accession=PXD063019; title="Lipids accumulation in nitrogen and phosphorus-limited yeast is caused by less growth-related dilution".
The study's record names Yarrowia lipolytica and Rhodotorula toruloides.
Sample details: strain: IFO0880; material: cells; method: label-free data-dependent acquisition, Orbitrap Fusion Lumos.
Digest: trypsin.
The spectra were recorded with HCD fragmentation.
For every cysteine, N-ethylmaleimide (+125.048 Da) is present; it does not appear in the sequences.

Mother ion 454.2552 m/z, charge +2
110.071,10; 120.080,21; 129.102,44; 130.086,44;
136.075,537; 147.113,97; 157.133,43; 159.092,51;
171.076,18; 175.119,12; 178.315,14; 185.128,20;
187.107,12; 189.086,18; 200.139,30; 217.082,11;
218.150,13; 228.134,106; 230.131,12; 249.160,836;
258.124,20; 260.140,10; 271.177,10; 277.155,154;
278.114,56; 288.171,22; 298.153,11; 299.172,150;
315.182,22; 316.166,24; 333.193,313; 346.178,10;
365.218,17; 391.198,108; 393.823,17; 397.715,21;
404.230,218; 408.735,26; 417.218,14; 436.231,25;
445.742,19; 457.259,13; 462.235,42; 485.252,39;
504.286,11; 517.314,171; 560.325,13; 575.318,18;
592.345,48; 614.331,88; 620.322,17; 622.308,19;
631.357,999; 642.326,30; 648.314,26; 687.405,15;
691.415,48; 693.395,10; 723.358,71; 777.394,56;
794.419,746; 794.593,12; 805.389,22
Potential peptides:
  LYNLAWK - 99%
Formula: C45H66N10O10 | Monoisotopic mass: 906.4963 Da | Precursor error: -0.5 ppm | Explained intensity: 89% | Cleavages seen: 6 of 6 | Neutral mass: 906.496 Da
Fragment matches:
y5 631.357
a2 249.160
y6 794.419
immonium Y 136.075
y2 333.193
y3 404.230
y4 517.314
b2 277.155
NLA internal 299.172
b3 391.198
NL internal 228.134
y1 147.113
y5-NH3 614.331
y6-NH3 777.394
YN internal 278.114
immonium W 159.092
y1-NH3 130.086
y1-H2O 129.102
LA-CO internal 157.133
YNLA internal 462.235
NLAW internal 485.252
NL-CO internal 200.139
y2-NH3 316.166
y2-H2O 315.182
y6++ 397.715
LA internal 185.128
AW internal 258.124
p-NH3++ 445.742
b5 575.318
AW-CO internal 230.131
b4 504.286